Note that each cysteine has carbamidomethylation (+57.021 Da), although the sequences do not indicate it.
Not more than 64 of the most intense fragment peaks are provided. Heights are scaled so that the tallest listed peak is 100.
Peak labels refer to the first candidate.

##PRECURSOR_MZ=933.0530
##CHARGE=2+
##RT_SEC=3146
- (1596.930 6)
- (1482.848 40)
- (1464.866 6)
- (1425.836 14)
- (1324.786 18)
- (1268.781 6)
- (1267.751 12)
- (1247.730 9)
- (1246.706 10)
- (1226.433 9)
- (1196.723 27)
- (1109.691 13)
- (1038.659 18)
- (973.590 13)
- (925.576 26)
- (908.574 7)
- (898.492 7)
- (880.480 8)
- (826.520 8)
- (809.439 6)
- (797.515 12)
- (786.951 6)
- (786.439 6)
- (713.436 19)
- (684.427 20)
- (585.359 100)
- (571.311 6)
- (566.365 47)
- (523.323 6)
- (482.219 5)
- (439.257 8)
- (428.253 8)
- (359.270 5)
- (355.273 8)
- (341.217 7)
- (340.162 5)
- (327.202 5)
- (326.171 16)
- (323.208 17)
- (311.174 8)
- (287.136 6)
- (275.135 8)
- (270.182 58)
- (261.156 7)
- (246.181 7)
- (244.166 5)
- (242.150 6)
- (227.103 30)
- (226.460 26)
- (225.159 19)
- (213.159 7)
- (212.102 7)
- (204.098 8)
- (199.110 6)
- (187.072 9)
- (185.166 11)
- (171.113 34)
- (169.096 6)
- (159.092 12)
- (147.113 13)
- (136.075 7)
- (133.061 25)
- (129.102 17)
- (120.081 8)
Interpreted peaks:
  585.36 y5+
  270.18 b3+
  1482.85 y15+
  171.11 b2+
  227.10 internal PE
  1196.72 y11+
  925.58 y8+
  684.43 y6+
  1324.79 y13+
  1038.66 y9+
  129.10 y1-H2O+
  326.17 internal VPE
  1425.84 y14+
  1109.69 y10+
  147.11 y1+
  797.52 y7+
  1267.75 y12+
  185.17 internal VI-CO
  439.26 internal IVPE
  213.16 internal VI
  341.22 internal QIV
  246.18 y2+
  242.15 internal IQ
  199.11 internal PE-CO
  523.32 b6-H2O+
  287.14 internal GTGA
  809.44 b10-H2O+
  359.27 y3+
Call: VAVIGTGASAIQIVPEIVK (very likely)
Mass error: -6.4 ppm | Share of listed intensity explained: 59% | Bond coverage: 16 of 18 | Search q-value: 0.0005 | Precursor neutral mass: 1864.091 Da

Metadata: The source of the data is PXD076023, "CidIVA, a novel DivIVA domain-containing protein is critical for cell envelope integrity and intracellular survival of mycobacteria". Experimental condition: organism: Mycobacterium smegmatis; material: cell lysate immunoprecipitate; treatment: anti-FLAG pull-down; time: 12 h growth. Protein digestion was performed with trypsin. Instrument: orbitrap (fragmentation by HCD).